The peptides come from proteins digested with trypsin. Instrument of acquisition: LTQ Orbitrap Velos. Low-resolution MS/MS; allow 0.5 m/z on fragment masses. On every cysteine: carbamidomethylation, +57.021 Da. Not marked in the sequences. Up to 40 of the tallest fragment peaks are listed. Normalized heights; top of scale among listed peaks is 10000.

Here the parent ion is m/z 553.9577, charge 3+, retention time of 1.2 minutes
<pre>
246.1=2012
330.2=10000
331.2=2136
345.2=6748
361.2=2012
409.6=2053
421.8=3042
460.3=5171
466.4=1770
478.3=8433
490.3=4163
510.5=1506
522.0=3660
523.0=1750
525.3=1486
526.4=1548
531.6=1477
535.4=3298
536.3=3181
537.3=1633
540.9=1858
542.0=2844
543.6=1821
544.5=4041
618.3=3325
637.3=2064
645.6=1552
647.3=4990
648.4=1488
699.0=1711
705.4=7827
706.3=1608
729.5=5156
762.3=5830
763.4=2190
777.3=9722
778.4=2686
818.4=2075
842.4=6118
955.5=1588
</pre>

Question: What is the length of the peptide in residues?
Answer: 14 residues in total.

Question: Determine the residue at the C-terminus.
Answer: Arginine (R)

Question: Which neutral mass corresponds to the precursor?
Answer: The neutral mass is 1658.851 Da, from (m/z − 1.00728) × 3.

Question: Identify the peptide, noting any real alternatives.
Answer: CLQTLLLLSQEDAR, secure

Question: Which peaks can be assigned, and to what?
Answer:
- 246.1: y2
- 361.2: y3
- 409.6: y7++
- 421.8: b7++
- 466.4: y8++
- 478.3: b8++
- 490.3: y4
- 522.0: b9++
- 618.3: y5
- 699.0: b12-H2O++
- 705.4: y6
- 706.3: y6 isotope
- 729.5: b6
- 818.4: y7
- 842.4: b7
- 955.5: b8

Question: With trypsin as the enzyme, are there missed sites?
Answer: None present.